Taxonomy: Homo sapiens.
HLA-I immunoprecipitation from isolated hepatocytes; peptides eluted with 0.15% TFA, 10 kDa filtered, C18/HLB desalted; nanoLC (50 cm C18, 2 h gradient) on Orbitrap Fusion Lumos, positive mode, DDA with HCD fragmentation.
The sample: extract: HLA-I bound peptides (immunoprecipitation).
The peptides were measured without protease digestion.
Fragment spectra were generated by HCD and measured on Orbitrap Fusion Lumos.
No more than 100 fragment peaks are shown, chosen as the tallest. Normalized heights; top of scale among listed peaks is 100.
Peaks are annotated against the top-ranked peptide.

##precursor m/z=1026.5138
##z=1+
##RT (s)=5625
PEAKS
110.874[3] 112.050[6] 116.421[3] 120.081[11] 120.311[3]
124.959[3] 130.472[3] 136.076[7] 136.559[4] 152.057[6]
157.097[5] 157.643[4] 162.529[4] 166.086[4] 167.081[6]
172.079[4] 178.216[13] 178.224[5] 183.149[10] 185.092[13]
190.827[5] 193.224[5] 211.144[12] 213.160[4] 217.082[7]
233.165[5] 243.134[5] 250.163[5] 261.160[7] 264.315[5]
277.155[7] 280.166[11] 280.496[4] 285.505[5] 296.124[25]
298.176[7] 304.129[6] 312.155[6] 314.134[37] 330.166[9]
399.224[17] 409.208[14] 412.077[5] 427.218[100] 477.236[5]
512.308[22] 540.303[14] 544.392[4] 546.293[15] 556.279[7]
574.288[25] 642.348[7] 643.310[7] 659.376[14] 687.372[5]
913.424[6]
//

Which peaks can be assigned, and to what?
166.086 = y1, 913.424 = y8, 211.144 = b2, 298.176 = b3, 427.218 = b4, 540.303 = b5, 687.372 = b6, 409.208 = b4-H2O, 183.149 = a2, 399.224 = a4, 512.308 = a5, 659.376 = a6, 296.124 = internal-PSE-H2O, 312.155 = internal-SEL-H2O, 314.134 = internal-PSE, 330.166 = internal-SEL, 477.236 = internal-SELF, 574.288 = internal-PSELF, 120.081 = Imm-F

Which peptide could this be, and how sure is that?
IPSELFSSF
Estimated probability: 0.99
Alternatives: nothing close

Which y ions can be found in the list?
y1 and y8.

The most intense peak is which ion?
You are looking at b4 at m/z 427.218, which corresponds to the first 4 residues (IPSE), charge 1+.

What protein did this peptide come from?
Exportin-4 (XPO4, Q9C0E2), residues 363 to 371.

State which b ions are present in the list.
b2, b3, b4, b5 and b6.